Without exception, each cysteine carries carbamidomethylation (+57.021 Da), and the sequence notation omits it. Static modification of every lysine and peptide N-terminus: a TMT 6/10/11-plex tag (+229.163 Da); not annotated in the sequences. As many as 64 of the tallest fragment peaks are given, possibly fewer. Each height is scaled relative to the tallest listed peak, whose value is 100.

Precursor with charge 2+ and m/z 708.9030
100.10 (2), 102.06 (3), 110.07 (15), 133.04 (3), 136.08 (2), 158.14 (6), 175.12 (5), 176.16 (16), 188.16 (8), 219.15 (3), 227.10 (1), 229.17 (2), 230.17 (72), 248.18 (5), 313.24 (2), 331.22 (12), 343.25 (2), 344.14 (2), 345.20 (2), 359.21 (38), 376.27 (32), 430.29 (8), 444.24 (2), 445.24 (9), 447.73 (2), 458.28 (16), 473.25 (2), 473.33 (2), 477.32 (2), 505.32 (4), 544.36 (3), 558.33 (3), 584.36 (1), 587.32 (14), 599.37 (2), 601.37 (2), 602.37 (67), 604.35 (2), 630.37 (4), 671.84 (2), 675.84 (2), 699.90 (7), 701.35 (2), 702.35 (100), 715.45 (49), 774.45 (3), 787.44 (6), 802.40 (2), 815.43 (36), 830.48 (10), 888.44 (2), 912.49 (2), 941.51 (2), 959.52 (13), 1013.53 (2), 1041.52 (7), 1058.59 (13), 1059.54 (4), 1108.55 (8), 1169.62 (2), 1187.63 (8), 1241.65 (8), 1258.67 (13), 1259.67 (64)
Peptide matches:
1. EVEDLPEK [secure, 99%]
Molecular formula: C57[13C]8H107N11[15N]2O21
Monoisotopic mass: 1415.7914 Da
Precursor mass error: +0.1 ppm
Matched intensity: 70%
Cleavages seen: 7 of 7
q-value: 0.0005
Protein: Uncharacterized protein (NEMVEDRAFT_v1g197490, A7RI76)
Location: 111-118
Protein's organism: Nematostella vectensis
Fragment ions:
102.06  immonium E
227.10  internal PE
230.17  whole tag
331.22  a1+
344.14  internal VED
359.21  b1+
376.27  y1+
430.29  a2+
458.28  b2+
505.32  y2+
584.36  y3-H2O+
587.32  b3+
602.37  y3+
699.90  p-H2O++
702.35  b4+
715.45  y4+
787.44  a5+
815.43  b5+
830.48  y5+
912.49  b6+
941.51  y6-H2O+
959.52  y6+
1013.53  a7+
1041.52  b7+
1058.59  y7+

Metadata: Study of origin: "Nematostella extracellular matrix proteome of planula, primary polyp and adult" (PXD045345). Sample from Nematostella vectensis. Sample details: material: decellularized mesoglea (extracellular matrix). Digest: trypsin. Run on Q Exactive.